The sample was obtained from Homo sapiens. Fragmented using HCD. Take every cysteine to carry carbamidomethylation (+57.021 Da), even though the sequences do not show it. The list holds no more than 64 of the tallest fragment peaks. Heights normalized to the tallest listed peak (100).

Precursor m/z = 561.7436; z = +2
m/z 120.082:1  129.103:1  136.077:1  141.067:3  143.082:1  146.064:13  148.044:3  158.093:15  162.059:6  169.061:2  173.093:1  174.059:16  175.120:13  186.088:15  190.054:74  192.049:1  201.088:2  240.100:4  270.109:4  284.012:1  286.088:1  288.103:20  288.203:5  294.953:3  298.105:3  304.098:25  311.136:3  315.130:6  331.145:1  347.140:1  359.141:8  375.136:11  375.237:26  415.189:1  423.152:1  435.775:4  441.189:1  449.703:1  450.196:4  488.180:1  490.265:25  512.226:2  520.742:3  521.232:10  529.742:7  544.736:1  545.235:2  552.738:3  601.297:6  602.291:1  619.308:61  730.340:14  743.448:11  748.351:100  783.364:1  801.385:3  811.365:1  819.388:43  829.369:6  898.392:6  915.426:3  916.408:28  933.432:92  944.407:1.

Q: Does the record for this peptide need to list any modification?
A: Yes. The peptide carries the following: acetylation on the N-terminus and oxidation on M1.

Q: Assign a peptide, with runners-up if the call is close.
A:
1) (ac)-M(ox)NAEEDSLR (confidence 0.99)

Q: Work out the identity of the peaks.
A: y1-NH3 = 158.093, a1 = 162.059, internal AE-CO = 173.093, y1 = 175.120, internal NA = 186.088, b1 = 190.054, internal AE = 201.088, b2-CH4SO = 240.100, b2-H2O = 286.088, y2 = 288.203, b2 = 304.098, b3-CH4SO = 311.136, internal NAE = 315.130, a3 = 347.140, b3 = 375.136, y3 = 375.237, y4 = 490.265, prec-CH4SO^2+ = 529.742, prec-H2O^2+ = 552.738, y5-H2O = 601.297, y5 = 619.308, y6-H2O = 730.340, y6 = 748.351, y7-H2O = 801.385, y7 = 819.388, y8-H2O = 915.426, y8-NH3 = 916.408, y8 = 933.432